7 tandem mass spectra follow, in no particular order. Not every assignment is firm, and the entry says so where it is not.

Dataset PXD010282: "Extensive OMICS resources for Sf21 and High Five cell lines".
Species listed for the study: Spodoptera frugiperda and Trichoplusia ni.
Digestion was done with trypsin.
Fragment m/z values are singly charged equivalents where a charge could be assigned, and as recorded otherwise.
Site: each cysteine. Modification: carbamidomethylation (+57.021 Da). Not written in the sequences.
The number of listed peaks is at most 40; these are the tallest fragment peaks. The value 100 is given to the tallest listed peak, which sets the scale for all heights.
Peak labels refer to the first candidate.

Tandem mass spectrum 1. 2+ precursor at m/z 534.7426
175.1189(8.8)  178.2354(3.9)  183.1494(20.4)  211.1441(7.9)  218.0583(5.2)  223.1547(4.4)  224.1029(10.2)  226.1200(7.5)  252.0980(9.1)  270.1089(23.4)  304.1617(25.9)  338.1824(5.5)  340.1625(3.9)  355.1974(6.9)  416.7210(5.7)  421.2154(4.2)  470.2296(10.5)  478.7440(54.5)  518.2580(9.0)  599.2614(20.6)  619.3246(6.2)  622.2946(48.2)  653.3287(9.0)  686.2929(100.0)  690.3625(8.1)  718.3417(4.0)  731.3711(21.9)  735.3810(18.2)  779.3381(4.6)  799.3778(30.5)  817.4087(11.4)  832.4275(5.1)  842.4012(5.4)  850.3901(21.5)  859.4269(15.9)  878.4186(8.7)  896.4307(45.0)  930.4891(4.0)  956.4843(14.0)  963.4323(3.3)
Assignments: 175.12 [y1], 183.15 [internal PL-CO], 211.14 [internal PL], 252.10 [b3-H2O], 270.11 [b3], 338.18 [y2], 355.20 [internal GPLS], 470.23 [b5], 599.26 [y4], 622.29 [y5-CH4SO], 686.29 [y5], 735.38 [y6-CH4SO], 799.38 [y6], 832.43 [y7-CH4SO], 878.42 [y7-H2O], 896.43 [y7]
Call: DGPLSNM[+15.9949]YR (99%)
Mods: oxidation on M7 | Precursor error: +0.0 ppm | Bonds covered: 6 of 8 | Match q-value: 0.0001 | Observed mass: 1067.471 Da

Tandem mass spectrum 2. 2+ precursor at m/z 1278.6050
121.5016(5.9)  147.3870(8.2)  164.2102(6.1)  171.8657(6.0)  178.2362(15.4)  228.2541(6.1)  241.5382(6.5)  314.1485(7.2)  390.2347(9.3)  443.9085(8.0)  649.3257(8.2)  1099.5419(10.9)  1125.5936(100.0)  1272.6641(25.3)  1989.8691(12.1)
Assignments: 314.15 [internal AGAN], 390.23 [y4], 1125.59 [y11], 1272.66 [y12]
Call: QGSSPEAGANAGDAAFPFGSLFSGVSK (60%)
Observed mass: 2555.195 Da

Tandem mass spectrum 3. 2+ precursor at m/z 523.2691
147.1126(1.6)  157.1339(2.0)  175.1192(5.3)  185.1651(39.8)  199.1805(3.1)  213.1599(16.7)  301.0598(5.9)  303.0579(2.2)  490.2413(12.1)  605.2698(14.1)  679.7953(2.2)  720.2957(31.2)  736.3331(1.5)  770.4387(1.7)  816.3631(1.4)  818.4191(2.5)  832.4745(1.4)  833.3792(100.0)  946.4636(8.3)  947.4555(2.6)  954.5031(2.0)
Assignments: 175.12 [y1], 185.17 [a2], 213.16 [b2], 490.24 [y3], 605.27 [y4], 720.30 [y5], 833.38 [y6], 946.46 [y7]
Call: VIIDDWER (99%)
Mods: none | Precursor error: -0.3 ppm | Bonds covered: 6 of 7 | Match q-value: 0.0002 | Observed mass: 1044.524 Da

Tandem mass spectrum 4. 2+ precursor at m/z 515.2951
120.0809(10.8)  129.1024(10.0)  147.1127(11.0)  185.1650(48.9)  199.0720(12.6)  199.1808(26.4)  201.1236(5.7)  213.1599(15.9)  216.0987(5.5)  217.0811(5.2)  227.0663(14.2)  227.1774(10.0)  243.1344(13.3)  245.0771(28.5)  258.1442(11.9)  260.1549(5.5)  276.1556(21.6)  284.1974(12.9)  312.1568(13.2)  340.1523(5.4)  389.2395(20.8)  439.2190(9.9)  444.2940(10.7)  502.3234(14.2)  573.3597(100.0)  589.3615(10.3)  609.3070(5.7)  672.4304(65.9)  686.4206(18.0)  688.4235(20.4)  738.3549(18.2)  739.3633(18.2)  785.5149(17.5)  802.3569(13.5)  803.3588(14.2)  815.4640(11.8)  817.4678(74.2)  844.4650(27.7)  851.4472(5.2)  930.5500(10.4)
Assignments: 129.10 [y1-H2O], 147.11 [y1], 185.17 [internal IV-CO], 199.18 [internal LI-CO], 213.16 [internal IV], 217.08 [a2], 227.07 [b2-H2O], 227.18 [internal LI], 243.13 [internal IE], 245.08 [b2], 258.14 [y2-H2O], 276.16 [y2], 284.20 [internal IVA], 340.15 [b3-H2O], 389.24 [y3], 439.22 [b4-H2O], 502.32 [y4], 573.36 [y5], 672.43 [y6], 785.51 [y7]
Call: EDIVALIEK (99%)
Mods: none | Precursor error: +0.3 ppm | Bonds covered: 7 of 8 | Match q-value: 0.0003 | Observed mass: 1028.576 Da

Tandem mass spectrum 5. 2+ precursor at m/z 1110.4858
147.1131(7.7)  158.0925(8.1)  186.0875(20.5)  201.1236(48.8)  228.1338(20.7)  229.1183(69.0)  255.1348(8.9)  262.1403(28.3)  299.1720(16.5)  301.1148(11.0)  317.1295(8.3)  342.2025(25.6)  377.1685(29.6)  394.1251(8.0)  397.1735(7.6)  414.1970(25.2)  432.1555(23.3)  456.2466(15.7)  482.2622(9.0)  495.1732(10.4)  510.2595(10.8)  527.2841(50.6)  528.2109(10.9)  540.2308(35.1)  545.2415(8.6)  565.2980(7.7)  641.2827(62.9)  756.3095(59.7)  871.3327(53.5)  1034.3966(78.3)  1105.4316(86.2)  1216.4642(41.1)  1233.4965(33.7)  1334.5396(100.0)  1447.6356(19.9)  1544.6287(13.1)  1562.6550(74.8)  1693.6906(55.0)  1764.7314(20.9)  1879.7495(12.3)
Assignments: 147.11 [y1], 158.09 [internal NA-CO], 186.09 [internal NA], 201.12 [a2], 228.13 [internal IN], 229.12 [b2], 262.14 [y2], 299.17 [internal INA], 317.13 [internal NAM], 342.20 [b3], 377.17 [y3], 394.13 [internal YDD], 432.16 [internal NAMD], 456.25 [b4], 495.17 [internal YDDT], 510.26 [b5-NH3], 527.28 [b5], 540.23 [y4], 641.28 [y5], 756.31 [y6], 871.33 [y7], 1034.40 [y8], 1105.43 [y9], 1216.46 [y10-NH3], 1233.50 [y10], 1334.54 [y11], 1447.64 [y12], 1544.63 [y13-H2O], 1562.66 [y13], 1693.69 [y14], 1764.73 [y15]
Call: DLINAMDLTQAYDDTYDDK (99%)
Mods: none | Precursor error: -0.3 ppm | Bonds covered: 17 of 18 | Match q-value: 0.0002 | Observed mass: 2218.957 Da

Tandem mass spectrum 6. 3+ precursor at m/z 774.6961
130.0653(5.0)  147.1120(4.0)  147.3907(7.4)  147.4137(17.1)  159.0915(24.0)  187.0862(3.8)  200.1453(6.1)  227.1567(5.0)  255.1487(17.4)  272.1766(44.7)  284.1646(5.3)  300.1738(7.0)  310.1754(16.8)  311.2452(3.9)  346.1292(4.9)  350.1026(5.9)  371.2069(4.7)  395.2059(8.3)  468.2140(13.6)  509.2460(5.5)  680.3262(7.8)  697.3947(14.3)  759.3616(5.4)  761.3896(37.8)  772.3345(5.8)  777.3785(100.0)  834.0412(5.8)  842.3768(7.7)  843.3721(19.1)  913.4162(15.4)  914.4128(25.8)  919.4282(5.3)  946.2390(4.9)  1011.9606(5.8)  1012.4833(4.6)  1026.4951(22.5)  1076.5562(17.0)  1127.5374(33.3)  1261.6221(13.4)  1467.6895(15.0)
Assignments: 147.11 [y1], 159.09 [Imm-W], 272.18 [a2], 300.17 [b2], 310.18 [y2], 371.21 [b3], 680.33 [y6], 759.36 [y7-H2O], 777.38 [y7], 1011.96 [y18^2+], 1261.62 [y11]
Call: WLADTEDMVNNQKPPSADYK (90%)
Mods: none | Precursor error: +1.3 ppm | Bonds covered: 7 of 19 | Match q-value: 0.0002 | Observed mass: 2321.066 Da

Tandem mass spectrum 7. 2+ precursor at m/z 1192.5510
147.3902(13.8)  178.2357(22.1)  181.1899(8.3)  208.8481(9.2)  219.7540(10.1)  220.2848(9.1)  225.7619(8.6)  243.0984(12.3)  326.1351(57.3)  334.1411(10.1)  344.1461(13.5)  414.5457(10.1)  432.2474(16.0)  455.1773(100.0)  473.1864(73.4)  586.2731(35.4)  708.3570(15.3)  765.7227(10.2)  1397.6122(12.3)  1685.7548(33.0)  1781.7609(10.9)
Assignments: 243.10 [b2], 326.14 [b3-H2O], 334.14 [internal FEG], 344.15 [b3], 432.25 [y4], 455.18 [b4-H2O], 473.19 [b4], 586.27 [b5], 708.36 [y6], 1685.75 [y15]
Call: [+42.0106]-AETEIISNSGNNEQFFEGVEK (90%)
Mods: acetylation on the N-terminus | Precursor error: +2.5 ppm | Bonds covered: 7 of 20 | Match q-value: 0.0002 | Observed mass: 2383.087 Da